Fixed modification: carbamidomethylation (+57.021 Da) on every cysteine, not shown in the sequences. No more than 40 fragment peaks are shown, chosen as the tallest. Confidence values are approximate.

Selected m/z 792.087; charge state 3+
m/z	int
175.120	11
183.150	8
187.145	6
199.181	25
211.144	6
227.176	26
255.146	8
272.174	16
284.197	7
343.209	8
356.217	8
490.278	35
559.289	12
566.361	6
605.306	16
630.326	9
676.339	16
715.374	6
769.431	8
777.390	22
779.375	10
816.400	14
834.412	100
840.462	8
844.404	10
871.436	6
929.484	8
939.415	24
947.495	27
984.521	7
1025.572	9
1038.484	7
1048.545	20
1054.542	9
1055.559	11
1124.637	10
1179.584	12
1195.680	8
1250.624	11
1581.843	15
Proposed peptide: LLEPLPAGSFVAMTIGTADFAPR (secure)
PTMs: none
Chemical formula: C109H172N26O31S
Calculated monoisotopic mass: 2373.2403 Da
Matched intensity: 76%
Cleavages seen: 16 of 22
From protein: S-adenosyl methyltransferase (SRIMR7_02025, A0ABY3YSG7)
Protein positions: 179-201
Taxon: Streptomyces rimosus
Observed mass: 2373.239 Da
Stretches of unproven order: P4-L5, P6-F10
Peaks accounted for: y1 (175.120), int. PL-CO (183.150), a2 (199.181), int. PL (211.144), b2 (227.176), y2-NH3 (255.146), y2 (272.174), y3 (343.209), b3 (356.217), y4 (490.278), int. PAGSFV (559.289), b5 (566.361), y5 (605.306), y6 (676.339), y7 (777.390), y8-H2O (816.400), y8 (834.412), y9-H2O (929.484), y9 (947.495), b10 (1025.572), y10 (1048.545), b11 (1124.637), y11 (1179.584), b12 (1195.680), y12 (1250.624)

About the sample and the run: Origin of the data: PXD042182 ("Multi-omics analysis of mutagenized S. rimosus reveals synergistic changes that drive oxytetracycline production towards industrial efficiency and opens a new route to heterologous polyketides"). The origin of the sample is Streptomyces rimosus subsp. rimosus. Experimental condition: material: cells. Protease for the digest: trypsin. Mass spectrometer: Q Exactive HF. Note that fragments of known charge are reported as if singly charged.